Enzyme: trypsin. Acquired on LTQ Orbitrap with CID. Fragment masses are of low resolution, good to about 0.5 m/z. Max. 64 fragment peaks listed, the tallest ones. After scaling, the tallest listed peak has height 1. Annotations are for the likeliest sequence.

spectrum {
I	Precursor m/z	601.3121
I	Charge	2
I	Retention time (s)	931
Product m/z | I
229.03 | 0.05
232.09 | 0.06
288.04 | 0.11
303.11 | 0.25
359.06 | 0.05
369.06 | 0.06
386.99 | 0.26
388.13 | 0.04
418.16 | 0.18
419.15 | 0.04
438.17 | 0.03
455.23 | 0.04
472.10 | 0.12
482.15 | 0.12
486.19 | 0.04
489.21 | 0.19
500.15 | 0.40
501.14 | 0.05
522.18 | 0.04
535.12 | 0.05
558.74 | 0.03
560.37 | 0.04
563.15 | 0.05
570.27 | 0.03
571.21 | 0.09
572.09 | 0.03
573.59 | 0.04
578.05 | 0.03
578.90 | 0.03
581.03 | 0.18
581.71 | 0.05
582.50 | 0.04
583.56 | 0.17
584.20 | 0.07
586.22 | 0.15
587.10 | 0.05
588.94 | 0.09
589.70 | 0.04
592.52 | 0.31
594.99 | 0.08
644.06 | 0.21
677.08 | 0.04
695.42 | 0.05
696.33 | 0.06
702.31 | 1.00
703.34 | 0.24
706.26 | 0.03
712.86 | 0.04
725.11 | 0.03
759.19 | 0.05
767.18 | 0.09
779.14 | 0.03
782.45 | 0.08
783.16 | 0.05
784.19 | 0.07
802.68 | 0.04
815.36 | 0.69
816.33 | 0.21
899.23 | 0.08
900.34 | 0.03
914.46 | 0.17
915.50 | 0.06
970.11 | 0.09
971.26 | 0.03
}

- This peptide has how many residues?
  Its length is 12 residues.

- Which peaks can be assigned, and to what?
  m/z 232.09: y2
m/z 303.11: y3
m/z 418.16: y4
m/z 489.21: y5
m/z 702.31: y7
m/z 815.36: y8
m/z 914.46: y9
m/z 522.18: y10++
m/z 288.04: b3
m/z 386.99: b4
m/z 500.15: b5
m/z 899.23: b9
m/z 472.10: y5-NH3
m/z 586.22: y6-NH3
m/z 369.06: b4-H2O
m/z 482.15: b5-H2O
m/z 696.33: b7-NH3
m/z 359.06: a4
m/z 592.52: prec-H2O++
m/z 388.13: b4 13C
m/z 419.15: y4 13C
m/z 501.14: b5 13C
m/z 587.10: y6-NH3 13C
m/z 703.34: y7 13C
m/z 816.33: y8 13C
m/z 900.34: b9 13C
m/z 915.50: y9 13C

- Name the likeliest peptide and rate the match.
  TGEVIVNADAGR
P(correct): 99%